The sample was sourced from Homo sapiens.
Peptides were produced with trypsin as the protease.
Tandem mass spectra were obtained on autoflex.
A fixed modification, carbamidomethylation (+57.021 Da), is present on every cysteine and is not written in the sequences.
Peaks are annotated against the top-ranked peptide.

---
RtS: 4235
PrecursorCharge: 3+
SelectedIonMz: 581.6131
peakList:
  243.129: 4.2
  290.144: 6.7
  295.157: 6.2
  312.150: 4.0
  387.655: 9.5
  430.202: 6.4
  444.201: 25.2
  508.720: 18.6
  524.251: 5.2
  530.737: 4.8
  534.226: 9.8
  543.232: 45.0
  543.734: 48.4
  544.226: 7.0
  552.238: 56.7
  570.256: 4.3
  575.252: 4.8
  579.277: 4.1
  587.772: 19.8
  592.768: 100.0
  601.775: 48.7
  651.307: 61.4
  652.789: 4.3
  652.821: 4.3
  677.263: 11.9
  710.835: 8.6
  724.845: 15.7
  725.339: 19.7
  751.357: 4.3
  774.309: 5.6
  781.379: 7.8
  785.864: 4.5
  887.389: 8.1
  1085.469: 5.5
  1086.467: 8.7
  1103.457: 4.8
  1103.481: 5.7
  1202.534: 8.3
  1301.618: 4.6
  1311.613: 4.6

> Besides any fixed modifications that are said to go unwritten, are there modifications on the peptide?
No modification to report.

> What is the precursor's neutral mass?
Evaluating 3 × (m/z − 1.00728) gives 1741.817 Da.

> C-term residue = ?
Tyrosine, written Y.

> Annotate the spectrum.
b6 (677.263), b7 +P (774.309), b7 2+ (387.655), b8 +L (887.389), b8 2+ (444.201), b9 2+ +E (508.720), b10 +S (1103.481), b10 2+ (552.238), b11 +V (1202.534), b11 2+ (601.775), b12 +V (1301.618), b12 2+ (651.307), b13 2+ +F (724.845), b14 2+ +I (781.379), b5-H2O (544.226), b10-H2O (1085.469), b10-H2O 2+ (543.232), b11-H2O 2+ (592.768), b10-H2O 2+ 13C (543.734)

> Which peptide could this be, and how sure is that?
{"HTHEGDPLESVVFIY": "99%"}